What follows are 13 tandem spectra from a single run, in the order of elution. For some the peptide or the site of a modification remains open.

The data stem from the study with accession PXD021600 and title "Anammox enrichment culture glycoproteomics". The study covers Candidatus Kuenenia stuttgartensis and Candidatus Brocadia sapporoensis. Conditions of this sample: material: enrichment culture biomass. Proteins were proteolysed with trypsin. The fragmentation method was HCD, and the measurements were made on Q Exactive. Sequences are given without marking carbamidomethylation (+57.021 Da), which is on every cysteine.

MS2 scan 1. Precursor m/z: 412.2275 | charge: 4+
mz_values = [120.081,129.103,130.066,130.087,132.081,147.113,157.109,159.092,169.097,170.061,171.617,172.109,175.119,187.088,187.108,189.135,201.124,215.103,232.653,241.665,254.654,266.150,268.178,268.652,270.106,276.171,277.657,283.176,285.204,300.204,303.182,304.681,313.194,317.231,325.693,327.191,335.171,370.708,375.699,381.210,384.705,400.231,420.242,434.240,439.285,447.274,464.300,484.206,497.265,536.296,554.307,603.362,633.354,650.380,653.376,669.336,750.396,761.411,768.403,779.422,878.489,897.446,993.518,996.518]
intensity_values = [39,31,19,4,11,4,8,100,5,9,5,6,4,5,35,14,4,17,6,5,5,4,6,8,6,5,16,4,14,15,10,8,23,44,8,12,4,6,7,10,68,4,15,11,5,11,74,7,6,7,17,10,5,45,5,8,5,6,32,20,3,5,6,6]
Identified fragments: imm. W = 159.092, y3 = 464.300, b7^2 = 384.705, y4 = 650.380, y2 = 317.231, imm. F = 120.081, DV-CO internal = 187.108, b7 = 768.403, y5 = 779.422, b5 = 554.307, DV internal = 215.103, b5^2 = 277.657, y2-NH3 = 300.204, b2 = 285.204, y1 = 189.135, b6^2 = 327.191, y3-NH3 = 447.274, b8^2 = 434.240, y5-H2O^2 = 381.210, b5-H2O^2 = 268.652, y4^2 = 325.693, b5-H2O = 536.296, b7-H2O^2 = 375.699, PGDVD internal = 484.206, b9 = 996.518, b2-NH3 = 268.178, y3^2 = 232.653, y5-H2O = 761.411, y1-NH3 = 172.109, y7^2 = 497.265, y7 = 993.518, b6 = 653.376, y4-NH3 = 633.354, FK internal = 276.171, b7-H2O = 750.396, KPG internal = 283.176, y6 = 878.489
Top candidate: RKPGDVDVEWFKR[+14.0157] (fairly confident); else RKPGDVDVEWFK[+14.0157]R (doubtful)
The doubt is over which residue is modified.

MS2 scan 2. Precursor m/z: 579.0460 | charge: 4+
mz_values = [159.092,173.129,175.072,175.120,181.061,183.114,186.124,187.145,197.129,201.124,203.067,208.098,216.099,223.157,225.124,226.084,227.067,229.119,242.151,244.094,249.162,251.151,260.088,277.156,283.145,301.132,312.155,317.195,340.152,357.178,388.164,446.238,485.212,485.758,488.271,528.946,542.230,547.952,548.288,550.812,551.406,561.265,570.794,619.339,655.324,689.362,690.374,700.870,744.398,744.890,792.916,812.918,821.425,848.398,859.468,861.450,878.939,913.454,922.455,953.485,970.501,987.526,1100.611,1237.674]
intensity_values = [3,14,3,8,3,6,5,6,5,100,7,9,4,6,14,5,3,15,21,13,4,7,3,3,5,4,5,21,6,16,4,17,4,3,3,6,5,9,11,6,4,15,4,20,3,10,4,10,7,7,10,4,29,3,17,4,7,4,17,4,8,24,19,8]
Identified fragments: IS internal = 201.124, y14^2 = 821.425, y8 = 987.526, b2 = 242.151, y10^2 = 619.339, y9 = 1100.611, y3 = 446.238, y7 = 859.468, y16^2 = 922.455, b3 = 357.178, DI internal = 229.119, y4 = 561.265, b2-NH3 = 225.124, IS-CO internal = 173.129, QD internal = 244.094, y14^3 iso1 = 548.288, y5 = 689.362, y11^2 = 700.870, y13^2 = 792.916, y14^3 = 547.952, y10 = 1237.674, y1 = 175.120, y8-NH3 = 970.501, y15^2 = 878.939, SD internal = 203.067, HI internal = 251.151, HI-CO internal = 223.157, y13^3 = 528.946, y9^2 = 550.812, IS-H2O internal = 183.114, b3-NH3 = 340.152, YH internal = 301.132, SYH internal = 388.164, y16-H2O^2 = 913.454, QD-CO internal = 216.099, SD-CO internal = 175.072, y8-NH3^2 = 485.758, SDG internal = 260.088
Top candidate: LQDISDGPSYHIQGLKDE[+14.0157]QR (leaning); else LQDISDGPSYHIQGLKDEQR[+14.0157] (doubtful)
The doubt is over which residue is modified.

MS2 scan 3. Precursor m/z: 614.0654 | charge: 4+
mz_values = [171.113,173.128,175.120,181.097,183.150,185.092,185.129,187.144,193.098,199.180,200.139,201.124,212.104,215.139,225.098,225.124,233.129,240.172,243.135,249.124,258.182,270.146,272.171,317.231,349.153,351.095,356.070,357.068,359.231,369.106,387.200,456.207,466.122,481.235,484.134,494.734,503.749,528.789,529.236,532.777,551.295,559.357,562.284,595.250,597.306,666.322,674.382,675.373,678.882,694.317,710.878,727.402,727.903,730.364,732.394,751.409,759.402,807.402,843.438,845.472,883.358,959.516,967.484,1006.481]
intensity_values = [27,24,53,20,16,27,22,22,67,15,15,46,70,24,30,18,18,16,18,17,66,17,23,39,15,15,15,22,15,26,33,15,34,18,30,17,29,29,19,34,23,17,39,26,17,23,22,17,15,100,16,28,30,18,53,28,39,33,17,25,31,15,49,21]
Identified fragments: b7 = 694.317, y1 = 175.120, y12^2 = 759.402, y2 = 317.231, b8 = 807.402, y12-CH4SO^2 iso1 = 727.903, y12-CH4SO^2 = 727.402, b6 = 595.250, a7 = 666.322, y5 = 674.382, y4 = 559.357, y11^2 = 710.878, y11-CH4SO^2 = 678.882
Top candidate: AAEHEGVIEPTQELM[+15.9949]KDIEK[+14.0157]R (doubtful)

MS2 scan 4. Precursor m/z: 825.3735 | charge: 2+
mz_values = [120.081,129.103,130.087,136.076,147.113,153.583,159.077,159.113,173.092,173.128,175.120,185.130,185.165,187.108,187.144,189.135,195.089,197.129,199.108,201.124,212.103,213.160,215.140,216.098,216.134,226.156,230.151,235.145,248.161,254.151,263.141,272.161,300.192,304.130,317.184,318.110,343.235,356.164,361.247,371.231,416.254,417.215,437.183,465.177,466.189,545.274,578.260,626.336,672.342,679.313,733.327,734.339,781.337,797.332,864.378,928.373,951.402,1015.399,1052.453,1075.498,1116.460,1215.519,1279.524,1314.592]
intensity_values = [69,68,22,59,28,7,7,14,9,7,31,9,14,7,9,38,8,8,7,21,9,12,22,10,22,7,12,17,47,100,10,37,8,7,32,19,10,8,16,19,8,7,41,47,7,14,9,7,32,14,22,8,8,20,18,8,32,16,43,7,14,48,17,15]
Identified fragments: b3-H2O = 254.151, imm. Y = 136.076, y11-CH4SO = 1215.519, y10-CH4SO = 1052.453, b3 = 272.161, y9-CH4SO = 951.402, y1 = 175.120, y7 = 797.332, b4 = 371.231, y8-CH4SO = 864.378, y11 = 1279.524, y9 = 1015.399, y12-CH4SO = 1314.592, y10 = 1116.460, a4 = 343.235, SIV internal = 300.192, y8 = 928.373, y14-NH3^2 = 781.337, b2 = 159.077
Top candidate: ASIVYTSMGM[+15.9949]SMAD[+14.0157]R (doubtful); else ASIVYTSMGM[+15.9949]SMADR[+14.0157] (doubtful); else ASIVYTSMGMSM[+15.9949]ADR[+14.0157] (doubtful); else ASIVYTSM[+15.9949]GMSMADR[+14.0157] (doubtful)
The doubt is over which residue is modified.

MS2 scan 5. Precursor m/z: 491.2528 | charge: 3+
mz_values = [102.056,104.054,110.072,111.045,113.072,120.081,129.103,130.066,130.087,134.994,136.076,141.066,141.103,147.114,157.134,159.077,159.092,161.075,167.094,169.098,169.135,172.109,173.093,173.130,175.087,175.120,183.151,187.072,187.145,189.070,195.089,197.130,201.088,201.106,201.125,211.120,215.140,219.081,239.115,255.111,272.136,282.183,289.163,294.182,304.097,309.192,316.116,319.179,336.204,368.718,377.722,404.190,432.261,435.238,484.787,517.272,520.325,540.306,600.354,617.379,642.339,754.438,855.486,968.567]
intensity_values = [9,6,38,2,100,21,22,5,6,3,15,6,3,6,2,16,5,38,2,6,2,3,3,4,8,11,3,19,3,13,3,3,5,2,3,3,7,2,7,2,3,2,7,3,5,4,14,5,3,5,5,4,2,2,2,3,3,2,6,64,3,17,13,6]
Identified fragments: y5 = 617.379, imm. H = 110.072, a2 = 161.075, imm. F = 120.081, DA internal = 187.072, y6 = 754.438, DA-CO internal = 159.077, DAE internal = 316.116, y7 = 855.486, b2 = 189.070, imm. E = 102.056, LT internal = 215.140, TH internal = 239.115, PA internal = 169.098, y8 = 968.567, y5-NH3 = 600.354, imm. M = 104.054, y2-NH3 = 319.179, y6^2 = 377.722, b3 = 304.097, AE internal = 201.088, y5^2 = 309.192, PA-CO internal = 141.103, y2 = 336.204, TH-CO internal = 211.120, y4 = 520.325, y1-NH3 = 172.109, AE-CO internal = 173.093, LT-CO internal = 187.145, LT-H2O internal = 197.130, y11^2 = 642.339, y9-H2O^2 = 540.306, y8^2 = 484.787, PAI internal = 282.183, y3-NH3 = 432.261
Top candidate: GMDAELTHPAIFR[+14.0157] (leaning)

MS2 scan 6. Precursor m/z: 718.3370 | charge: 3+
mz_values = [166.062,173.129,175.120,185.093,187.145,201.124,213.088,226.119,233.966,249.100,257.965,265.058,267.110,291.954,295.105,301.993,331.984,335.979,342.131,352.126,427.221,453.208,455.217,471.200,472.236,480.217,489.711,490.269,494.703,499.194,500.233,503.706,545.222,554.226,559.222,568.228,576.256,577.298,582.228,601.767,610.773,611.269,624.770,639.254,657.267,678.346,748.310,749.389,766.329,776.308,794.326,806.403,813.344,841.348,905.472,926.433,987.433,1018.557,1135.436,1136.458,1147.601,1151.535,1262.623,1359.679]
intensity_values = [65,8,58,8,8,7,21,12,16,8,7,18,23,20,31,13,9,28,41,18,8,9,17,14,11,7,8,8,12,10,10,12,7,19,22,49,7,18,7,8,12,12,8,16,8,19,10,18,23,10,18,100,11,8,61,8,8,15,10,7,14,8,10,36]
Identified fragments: y8 = 806.403, b1 = 166.062, y9 = 905.472, y1 = 175.120, b10^2 = 568.228, PDE internal = 342.131, y13 = 1359.679, b2 = 295.105, a7 = 766.329, a2 = 267.110, b10-H2O^2 = 559.222, PD internal = 213.088, y6 = 678.346, y5 = 577.298, y7 = 749.389, b3 = 352.126, b7 = 794.326, PDEI internal = 455.217, b6-H2O = 639.254, y10 = 1018.557, y11 = 1147.601, a4 = 471.200, b9-H2O^2 = 494.703, b9^2 = 503.706, b4 = 499.194, y12 = 1262.623, b7-H2O = 776.308, b6 = 657.267, PD-CO internal = 185.093, b11^2 = 624.770, SL-CO internal = 173.129, y4 = 490.269, b5-H2O = 582.228, SL internal = 201.124
Top candidate: [+27.9949]-HEGFTGHPDEIVGATSSLDR (fairly confident)

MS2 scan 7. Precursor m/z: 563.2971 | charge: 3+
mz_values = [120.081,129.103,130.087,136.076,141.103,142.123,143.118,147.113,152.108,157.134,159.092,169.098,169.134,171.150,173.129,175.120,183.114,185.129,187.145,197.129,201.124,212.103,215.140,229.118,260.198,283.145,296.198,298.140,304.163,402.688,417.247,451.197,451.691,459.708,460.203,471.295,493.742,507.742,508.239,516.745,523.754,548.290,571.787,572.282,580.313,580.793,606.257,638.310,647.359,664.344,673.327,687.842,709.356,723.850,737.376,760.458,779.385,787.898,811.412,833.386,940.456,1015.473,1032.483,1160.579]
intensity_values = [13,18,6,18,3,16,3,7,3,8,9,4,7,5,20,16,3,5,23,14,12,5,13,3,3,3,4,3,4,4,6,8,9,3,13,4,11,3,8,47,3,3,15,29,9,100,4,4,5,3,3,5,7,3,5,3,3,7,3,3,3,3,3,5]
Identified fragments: none
Top candidate: no peptide assigned

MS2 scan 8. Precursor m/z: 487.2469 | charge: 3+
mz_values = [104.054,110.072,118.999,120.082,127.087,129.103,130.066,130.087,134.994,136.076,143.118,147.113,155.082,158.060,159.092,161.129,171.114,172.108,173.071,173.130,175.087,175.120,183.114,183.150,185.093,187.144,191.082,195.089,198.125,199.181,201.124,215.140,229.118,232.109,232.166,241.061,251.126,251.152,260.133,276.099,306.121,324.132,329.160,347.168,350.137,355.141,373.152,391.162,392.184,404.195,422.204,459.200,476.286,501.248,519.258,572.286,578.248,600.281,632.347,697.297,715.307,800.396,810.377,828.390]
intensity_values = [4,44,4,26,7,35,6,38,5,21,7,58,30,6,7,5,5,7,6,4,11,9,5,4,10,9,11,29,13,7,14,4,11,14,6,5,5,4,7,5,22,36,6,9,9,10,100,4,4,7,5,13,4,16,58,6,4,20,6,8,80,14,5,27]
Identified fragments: PGW[+31.9898] internal = 373.152, b6 = 715.307, y1 = 147.113, y4 = 519.258, imm. H = 110.072, y1-NH3 = 130.087, b3 = 324.132, y1-H2O = 129.103, PG internal = 155.082, b2 = 195.089, b7 = 828.390, b3-H2O = 306.121, imm. Y = 136.076, b5 = 600.281, y4-H2O = 501.248, a7 = 800.396, LD-CO internal = 201.124, LD internal = 229.118, GEY internal = 350.137, b6-H2O = 697.297, y4^2 = 260.133, imm. W = 159.092, PG-CO internal = 127.087, y3-H2O = 404.195, y5 = 632.347, a5 = 572.286, y3 = 422.204, GW[+31.9898] internal = 276.099, b7-H2O = 810.377, YLD internal = 392.184
Top candidate: HGEYLDLLPGW[+31.9898]K (fairly confident)

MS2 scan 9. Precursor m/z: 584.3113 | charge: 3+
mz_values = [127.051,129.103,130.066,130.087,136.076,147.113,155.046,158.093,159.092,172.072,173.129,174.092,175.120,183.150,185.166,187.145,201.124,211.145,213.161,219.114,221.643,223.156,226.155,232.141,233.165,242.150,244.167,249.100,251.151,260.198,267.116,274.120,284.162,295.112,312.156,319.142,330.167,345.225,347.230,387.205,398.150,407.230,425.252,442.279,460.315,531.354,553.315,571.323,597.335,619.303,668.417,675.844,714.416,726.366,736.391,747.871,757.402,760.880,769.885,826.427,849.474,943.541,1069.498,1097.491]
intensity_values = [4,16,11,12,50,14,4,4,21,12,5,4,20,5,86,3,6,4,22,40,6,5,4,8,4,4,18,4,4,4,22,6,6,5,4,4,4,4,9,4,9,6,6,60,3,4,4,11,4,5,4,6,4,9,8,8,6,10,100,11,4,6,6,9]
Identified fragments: none
Top candidate: none found

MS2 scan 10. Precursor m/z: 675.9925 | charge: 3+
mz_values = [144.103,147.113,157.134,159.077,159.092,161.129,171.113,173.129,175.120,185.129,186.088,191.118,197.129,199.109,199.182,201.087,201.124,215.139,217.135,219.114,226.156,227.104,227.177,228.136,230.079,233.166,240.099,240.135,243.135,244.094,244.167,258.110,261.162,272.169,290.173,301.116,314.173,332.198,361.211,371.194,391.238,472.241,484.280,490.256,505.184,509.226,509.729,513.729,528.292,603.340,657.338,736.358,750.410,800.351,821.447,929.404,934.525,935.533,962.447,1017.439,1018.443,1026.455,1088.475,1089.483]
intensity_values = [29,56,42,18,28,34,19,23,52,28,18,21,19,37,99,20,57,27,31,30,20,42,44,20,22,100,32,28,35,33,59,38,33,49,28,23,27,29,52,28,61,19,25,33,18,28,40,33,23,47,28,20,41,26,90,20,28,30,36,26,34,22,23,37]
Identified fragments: a2 = 199.182, y3 = 391.238, y1 = 147.113, b2 = 227.177, y8-CH4SO = 962.447, y8^2 = 513.729, y6 = 800.351, b4 = 484.280, y8 = 1026.455, y7 = 929.404, y6-CH4SO = 736.358
Top candidate: IIEQINEGTPEMM[+15.9949]MPFK selected as M+2 (doubtful); else IIEQINEGTPEMMM[+15.9949]PFK selected as M+2 (doubtful); else IIEQINEGTPEM[+15.9949]MMPFK selected as M+2 (doubtful)
The doubt is over which residue is modified.

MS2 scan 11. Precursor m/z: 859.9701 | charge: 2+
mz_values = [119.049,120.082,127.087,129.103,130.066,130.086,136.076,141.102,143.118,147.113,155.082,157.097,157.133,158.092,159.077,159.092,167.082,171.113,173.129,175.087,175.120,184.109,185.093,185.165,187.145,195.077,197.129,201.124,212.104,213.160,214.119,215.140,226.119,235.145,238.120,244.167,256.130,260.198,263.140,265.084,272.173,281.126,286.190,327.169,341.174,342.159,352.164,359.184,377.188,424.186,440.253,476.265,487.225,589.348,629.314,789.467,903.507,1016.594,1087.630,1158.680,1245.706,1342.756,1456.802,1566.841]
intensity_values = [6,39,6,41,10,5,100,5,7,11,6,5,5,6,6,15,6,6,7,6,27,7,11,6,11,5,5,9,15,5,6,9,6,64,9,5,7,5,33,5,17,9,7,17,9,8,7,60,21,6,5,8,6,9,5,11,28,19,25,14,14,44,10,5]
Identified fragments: imm. Y = 136.076, a2 = 235.145, y2-H2O = 359.184, b13 = 1342.756, b2 = 263.140, y7 = 903.507, y1 = 175.120, y9 = 1087.630, b3 = 377.188, y8 = 1016.594, PSAA internal = 327.169, NP internal = 212.104, imm. W = 159.092, y10 = 1158.680, y11 = 1245.706, PS internal = 185.093, y6 = 789.467, y13 = 1456.802, y4 = 589.348, PSA-H2O internal = 238.120, SL internal = 201.124, y3 = 476.265, PSA internal = 256.130, NP-CO internal = 184.109, SL-CO internal = 173.129, VN internal = 214.119, SA internal = 159.077, PS-H2O internal = 167.082, y1-NH3 = 158.092, LV-CO internal = 185.165, PS-CO internal = 157.097, PSAAI internal = 440.253, LV internal = 213.160
Top candidate: YVNPSAAINSLLVW[+15.9949]R (leaning)

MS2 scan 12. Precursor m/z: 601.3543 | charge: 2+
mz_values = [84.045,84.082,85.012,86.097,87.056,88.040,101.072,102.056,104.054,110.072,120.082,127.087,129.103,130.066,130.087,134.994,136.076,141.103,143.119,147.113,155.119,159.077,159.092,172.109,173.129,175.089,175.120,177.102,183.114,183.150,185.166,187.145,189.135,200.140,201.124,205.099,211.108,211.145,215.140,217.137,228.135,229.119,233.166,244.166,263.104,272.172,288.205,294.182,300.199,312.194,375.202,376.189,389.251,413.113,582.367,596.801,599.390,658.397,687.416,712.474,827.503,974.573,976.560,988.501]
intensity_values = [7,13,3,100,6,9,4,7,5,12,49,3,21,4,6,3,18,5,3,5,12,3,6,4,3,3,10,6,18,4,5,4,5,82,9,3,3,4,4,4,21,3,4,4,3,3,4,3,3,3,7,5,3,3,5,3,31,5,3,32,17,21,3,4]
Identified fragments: imm. L/I = 86.097, a2 = 200.140, imm. F = 120.082, y6 = 712.474, y5 = 599.390, y8 = 974.573, b2 = 228.135, TV-H2O internal = 183.114, y7 = 827.503, TV internal = 201.124, imm. D = 88.040, b3 = 375.202, a1 = 87.056, y5-NH3 = 582.367, y1 = 189.135, LFD internal = 376.189, LP-CO internal = 183.150, y1-NH3 = 172.109, LT-CO internal = 187.145, y2 = 288.205, LP internal = 211.145, LT internal = 215.140, PLT-H2O internal = 294.182, FD internal = 263.104, TV-CO internal = 173.129, y5^2 = 300.199, PLT internal = 312.194, b2-NH3 = 211.108, DL internal = 229.119, y3 = 389.251
Top candidate: NLFDLPLTVR[+14.0157] (fairly confident)

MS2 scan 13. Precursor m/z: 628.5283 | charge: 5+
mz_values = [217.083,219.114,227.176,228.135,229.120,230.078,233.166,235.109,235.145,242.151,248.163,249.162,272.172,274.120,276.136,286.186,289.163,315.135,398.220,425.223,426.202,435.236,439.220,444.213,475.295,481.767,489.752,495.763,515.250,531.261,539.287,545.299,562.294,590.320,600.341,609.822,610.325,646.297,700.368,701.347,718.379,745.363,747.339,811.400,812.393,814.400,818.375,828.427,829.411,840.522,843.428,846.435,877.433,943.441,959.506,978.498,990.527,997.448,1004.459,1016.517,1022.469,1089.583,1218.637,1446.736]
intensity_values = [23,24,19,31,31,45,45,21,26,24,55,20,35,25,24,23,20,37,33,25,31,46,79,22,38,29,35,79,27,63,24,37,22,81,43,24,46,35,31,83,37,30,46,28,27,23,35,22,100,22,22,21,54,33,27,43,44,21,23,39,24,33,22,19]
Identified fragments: y7-NH3 = 829.411, y6-NH3 = 701.347, y5 = 590.320, b7^2 = 439.220, b8^2 = 495.763, y2 = 248.163, b7 = 877.433, b10^2 iso1 = 610.325, a2 = 233.166, ND internal = 230.078, b8 = 990.527, b17^2 = 1016.517, y4 = 475.295, b9^2 = 545.299, y6 = 718.379, b9 = 1089.583, b3 = 398.220, y6-H2O = 700.368, NI internal = 228.135, VE internal = 229.120, y8 = 959.506, b10^2 = 609.822, LQ internal = 242.151, b10 = 1218.637, b14-H2O^2 = 843.428, N[+0.9840]NIT internal = 444.213, y7-H2O = 828.427, y7 = 846.435, b12 = 1446.736
Top candidate: IFHVHNELVELDKEVNDFLQQN[+0.9840]NITK selected as M+1 (leaning); else IFHVHNELVELDKEVNDFLQQNN[+0.9840]ITK selected as M+1 (doubtful)